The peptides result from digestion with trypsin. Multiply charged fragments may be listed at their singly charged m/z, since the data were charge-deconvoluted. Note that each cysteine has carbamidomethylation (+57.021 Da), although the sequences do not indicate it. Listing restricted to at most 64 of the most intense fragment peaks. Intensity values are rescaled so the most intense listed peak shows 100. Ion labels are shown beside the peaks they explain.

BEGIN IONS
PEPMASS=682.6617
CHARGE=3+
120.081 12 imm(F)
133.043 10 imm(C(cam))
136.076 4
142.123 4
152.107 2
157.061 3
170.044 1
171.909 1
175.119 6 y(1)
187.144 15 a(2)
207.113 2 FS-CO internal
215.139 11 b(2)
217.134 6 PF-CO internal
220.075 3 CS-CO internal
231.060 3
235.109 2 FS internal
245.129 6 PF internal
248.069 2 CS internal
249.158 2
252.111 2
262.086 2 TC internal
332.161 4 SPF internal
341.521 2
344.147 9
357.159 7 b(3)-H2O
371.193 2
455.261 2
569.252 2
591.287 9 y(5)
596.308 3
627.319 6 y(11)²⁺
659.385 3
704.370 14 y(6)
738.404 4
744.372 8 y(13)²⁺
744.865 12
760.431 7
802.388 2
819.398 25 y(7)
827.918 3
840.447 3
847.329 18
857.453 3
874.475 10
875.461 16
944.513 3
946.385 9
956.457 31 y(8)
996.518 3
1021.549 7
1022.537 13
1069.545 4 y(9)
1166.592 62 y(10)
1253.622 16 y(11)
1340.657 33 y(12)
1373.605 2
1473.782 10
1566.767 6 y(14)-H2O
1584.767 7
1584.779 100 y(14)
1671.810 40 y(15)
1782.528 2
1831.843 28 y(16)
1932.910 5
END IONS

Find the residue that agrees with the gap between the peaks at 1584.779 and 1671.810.
Gap: 87.031 | Match: serine (S) | Residue mass: 87.032

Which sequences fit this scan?
LTCSPFSSPLHDITNNSR - 99%

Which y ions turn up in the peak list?
y1, y5, y6, y7, y8, y9, y10, y11, y12, y13, y14, y15 and y16.